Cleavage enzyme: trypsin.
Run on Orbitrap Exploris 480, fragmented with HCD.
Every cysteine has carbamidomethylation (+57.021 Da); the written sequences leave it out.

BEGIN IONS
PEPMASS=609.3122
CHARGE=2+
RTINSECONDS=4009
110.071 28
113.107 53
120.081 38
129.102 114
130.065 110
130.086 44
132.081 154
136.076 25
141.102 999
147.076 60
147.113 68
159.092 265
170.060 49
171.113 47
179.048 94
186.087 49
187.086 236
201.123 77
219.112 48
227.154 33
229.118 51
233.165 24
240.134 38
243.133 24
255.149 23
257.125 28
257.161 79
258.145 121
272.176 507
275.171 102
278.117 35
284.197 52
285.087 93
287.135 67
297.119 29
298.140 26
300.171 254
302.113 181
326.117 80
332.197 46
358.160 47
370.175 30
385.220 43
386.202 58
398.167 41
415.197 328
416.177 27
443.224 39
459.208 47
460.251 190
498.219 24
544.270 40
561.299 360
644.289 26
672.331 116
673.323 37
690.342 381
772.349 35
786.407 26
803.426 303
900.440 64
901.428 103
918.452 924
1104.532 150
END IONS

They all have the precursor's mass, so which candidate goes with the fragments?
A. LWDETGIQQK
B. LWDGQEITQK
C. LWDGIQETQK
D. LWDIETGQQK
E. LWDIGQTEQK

D; LWDIETGQQK. Per candidate, the matched b and y ions number 7 for A, 7 for B, 7 for C, 10 for D and 8 for E.

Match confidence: 99%
Fragment annotation: y1-H2O = 129.102, y1-NH3 = 130.086, y1 = 147.113, imm W = 159.092, int(GQ) = 186.087, int(DI-CO) = 201.123, int(DI) = 229.118, int(IE) = 243.133, int(QQ) = 257.125, y2-H2O = 257.161, y2-NH3 = 258.145, a2 = 272.176, y2 = 275.171, int(TGQ) = 287.135, b2 = 300.171, int(WD) = 302.113, int(DIE) = 358.160, y3-H2O = 385.220, y3-NH3 = 386.202, b3 = 415.197, int(ETGQ) = 416.177, y4-NH3 = 443.224, int(DIET) = 459.208, y4 = 460.251, y5-NH3 = 544.270, y5 = 561.299, y6-H2O = 672.331, y6 = 690.342, y7 = 803.426, y8-H2O = 900.440, y8-NH3 = 901.428, y8 = 918.452, y9 = 1104.532